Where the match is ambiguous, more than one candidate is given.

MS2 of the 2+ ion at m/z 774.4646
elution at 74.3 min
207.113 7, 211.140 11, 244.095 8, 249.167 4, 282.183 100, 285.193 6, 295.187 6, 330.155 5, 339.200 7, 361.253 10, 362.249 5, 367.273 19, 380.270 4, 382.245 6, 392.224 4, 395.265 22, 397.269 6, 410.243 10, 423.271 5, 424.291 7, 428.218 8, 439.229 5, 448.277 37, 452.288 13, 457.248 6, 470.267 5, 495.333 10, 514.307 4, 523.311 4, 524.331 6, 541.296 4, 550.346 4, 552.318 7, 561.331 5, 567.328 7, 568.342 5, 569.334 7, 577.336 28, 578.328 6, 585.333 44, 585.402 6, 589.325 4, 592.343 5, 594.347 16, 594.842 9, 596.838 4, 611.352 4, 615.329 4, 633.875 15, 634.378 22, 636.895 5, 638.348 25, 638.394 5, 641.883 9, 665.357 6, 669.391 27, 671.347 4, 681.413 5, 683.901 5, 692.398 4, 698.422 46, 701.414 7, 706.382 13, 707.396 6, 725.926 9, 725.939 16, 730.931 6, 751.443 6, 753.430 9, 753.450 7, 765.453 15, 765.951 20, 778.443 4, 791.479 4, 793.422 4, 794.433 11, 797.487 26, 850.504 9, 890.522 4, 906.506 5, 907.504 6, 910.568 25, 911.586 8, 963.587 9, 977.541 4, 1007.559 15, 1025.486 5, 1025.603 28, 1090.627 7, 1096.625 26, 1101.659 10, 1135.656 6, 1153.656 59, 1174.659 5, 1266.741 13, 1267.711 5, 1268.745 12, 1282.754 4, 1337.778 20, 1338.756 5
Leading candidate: PLALGADLVLHSLTK
Conf.: 0.99
Not ruled out: none
PTMs: none; Molecular formula: C71H122N18O20; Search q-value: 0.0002; Precursor neutral mass: 1546.915 Da; Stretches of unproven order: L13-T14
Fragment matches: 244.095 internal-GAD; 282.183 b(3); 367.273 a(4); 395.265 b(4); 424.291 a(5); 439.229 internal-HSLT; 448.277 y(4); 452.288 b(5); 567.328 y(5)-H2O; 577.336 y(11) 2+; 585.333 y(5); 594.347 b(12) 2+; 633.875 y(12) 2+; 634.378 y(12) 2+ isotope; 638.348 b(7); 641.883 b(13)-H2O 2+; 669.391 y(13) 2+; 692.398 b(14)-H2O 2+; 698.422 y(6); 701.414 b(14) 2+; 725.939 y(14) 2+; 751.443 b(8); 765.453 p-H2O 2+; 765.951 p-NH3 2+; 797.487 y(7); 850.504 b(9); 910.568 y(8); 963.587 b(10); 1025.603 y(9); 1096.625 y(10); 1135.656 y(11)-H2O; 1153.656 y(11); 1266.741 y(12); 1282.754 b(13)-H2O; 1337.778 y(13)

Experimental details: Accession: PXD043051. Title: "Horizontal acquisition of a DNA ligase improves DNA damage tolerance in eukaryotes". Origin (species): Adineta vaga. Enzymatic digestion was performed using trypsin. Analysis was carried out on timsTOF Pro.